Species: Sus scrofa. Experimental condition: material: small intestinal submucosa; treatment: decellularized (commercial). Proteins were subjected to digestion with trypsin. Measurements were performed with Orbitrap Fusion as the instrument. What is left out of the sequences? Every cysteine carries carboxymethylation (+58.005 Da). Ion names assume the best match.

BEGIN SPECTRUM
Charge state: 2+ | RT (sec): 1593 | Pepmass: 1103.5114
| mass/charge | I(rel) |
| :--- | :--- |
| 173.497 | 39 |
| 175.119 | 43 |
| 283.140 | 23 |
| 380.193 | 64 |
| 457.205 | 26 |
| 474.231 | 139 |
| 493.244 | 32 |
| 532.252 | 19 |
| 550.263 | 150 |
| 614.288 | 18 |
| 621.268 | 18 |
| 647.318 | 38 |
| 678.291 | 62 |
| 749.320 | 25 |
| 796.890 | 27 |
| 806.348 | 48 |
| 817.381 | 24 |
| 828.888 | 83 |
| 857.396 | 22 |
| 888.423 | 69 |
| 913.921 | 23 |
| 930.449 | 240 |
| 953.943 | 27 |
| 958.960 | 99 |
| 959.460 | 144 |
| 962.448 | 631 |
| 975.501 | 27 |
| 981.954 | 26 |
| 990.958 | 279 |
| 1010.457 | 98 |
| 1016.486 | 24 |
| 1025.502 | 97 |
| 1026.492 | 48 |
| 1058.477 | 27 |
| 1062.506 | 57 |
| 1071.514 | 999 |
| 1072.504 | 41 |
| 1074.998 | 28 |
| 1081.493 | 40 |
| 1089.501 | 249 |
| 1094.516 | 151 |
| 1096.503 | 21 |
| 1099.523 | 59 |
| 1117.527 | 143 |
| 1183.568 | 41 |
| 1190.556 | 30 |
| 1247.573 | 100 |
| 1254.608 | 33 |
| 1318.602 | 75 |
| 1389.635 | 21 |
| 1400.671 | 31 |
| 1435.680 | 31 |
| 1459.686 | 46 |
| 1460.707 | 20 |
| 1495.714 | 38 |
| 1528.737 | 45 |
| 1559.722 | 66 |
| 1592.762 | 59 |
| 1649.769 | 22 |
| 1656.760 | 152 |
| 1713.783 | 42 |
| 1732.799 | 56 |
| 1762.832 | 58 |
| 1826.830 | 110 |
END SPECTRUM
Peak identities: 1071.51 precursor-CH4SO²⁺; 962.45 y20²⁺; 990.96 y21²⁺; 1089.50 y10; 930.45 y20-CH4SO²⁺; 1656.76 y17; 1094.52 precursor-H2O²⁺; 550.26 b7; 959.46 b12; 1117.53 b14; 474.23 y4; 1826.83 y19; 1247.57 y12; 958.96 y21-CH4SO²⁺; 1025.50 y10-CH4SO; 828.89 y17²⁺; 1318.60 y13; 888.42 b11; 1559.72 y16; 380.19 b5; 678.29 y6; 1099.52 b14-H2O; 1592.76 y17-CH4SO; 1762.83 y19-CH4SO; 1732.80 b20; 1026.49 y22²⁺; 806.35 y7; 1528.74 b18; 175.12 y1; 1713.78 y18; 1183.57 y12-CH4SO; 647.32 b8; 1495.71 y16-CH4SO; 1254.61 y13-CH4SO; 493.24 b6; 1400.67 b17; 1190.56 y11; 1075.00 y23²⁺; 953.94 y20-NH3²⁺; 796.89 y17-CH4SO²⁺; 457.21 y4-NH3; 981.95 y21-H2O²⁺; 817.38 b10; 1016.49 b13; 913.92 y19²⁺; 283.14 b4; 857.40 y18²⁺; 1389.64 y14; 532.25 b7-H2O; 614.29 y6-CH4SO; 621.27 y5
Putative peptide: GPAGPP(ox)GPP(ox)GAAGTP(ox)GLQGM(ox)P(ox)GER 75%; else something else 25%
Observed mass: 2205.008 Da